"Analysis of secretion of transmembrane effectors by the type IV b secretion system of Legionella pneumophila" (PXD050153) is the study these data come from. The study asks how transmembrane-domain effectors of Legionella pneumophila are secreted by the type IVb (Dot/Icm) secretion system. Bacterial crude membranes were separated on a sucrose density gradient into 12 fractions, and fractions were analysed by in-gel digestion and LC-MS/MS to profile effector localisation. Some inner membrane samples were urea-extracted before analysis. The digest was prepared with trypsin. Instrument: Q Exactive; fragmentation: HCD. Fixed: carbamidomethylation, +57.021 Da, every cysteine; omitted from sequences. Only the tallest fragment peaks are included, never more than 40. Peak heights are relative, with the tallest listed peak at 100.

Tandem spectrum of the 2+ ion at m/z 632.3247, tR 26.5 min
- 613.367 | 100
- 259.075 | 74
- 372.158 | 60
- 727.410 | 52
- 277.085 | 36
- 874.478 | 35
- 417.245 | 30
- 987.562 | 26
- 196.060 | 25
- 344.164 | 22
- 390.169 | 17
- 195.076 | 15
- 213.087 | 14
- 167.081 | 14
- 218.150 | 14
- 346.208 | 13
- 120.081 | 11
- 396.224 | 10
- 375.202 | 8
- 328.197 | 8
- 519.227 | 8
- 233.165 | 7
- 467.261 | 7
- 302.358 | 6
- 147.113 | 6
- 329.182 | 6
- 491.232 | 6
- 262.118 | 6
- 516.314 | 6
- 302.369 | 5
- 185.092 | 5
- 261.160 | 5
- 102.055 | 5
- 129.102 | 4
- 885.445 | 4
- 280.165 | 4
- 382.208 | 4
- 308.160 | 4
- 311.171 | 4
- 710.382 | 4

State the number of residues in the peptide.
11 amino acid residues.

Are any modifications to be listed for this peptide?
Yes, record oxidation on M2.

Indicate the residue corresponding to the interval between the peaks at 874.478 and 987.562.
Difference 113.084, in line with leucine or isoleucine (L/I) (residue mass 113.084).

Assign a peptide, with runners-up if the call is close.
EM(+15.99)LFNPVAQAK (0.99)

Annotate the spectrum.
a1+ (102.06); imm F (120.08); y1-H2O+ (129.10); y1+ (147.11); b2-CH4SO+ (213.09); y2+ (218.15); internal LF-CO (233.17); b2-H2O+ (259.08); internal LF (261.16); internal FN (262.12); b2+ (277.09); internal NPV (311.17); y3-H2O+ (328.20); y3-NH3+ (329.18); y3+ (346.21); b3-H2O+ (372.16); internal LFN (375.20); internal NPVA (382.21); b3+ (390.17); internal PVAQ (396.22); y4+ (417.25); internal PVAQA (467.26); y5+ (516.31); b4-H2O+ (519.23); y6+ (613.37); y7-NH3+ (710.38); y7+ (727.41); y8+ (874.48); y9+ (987.56)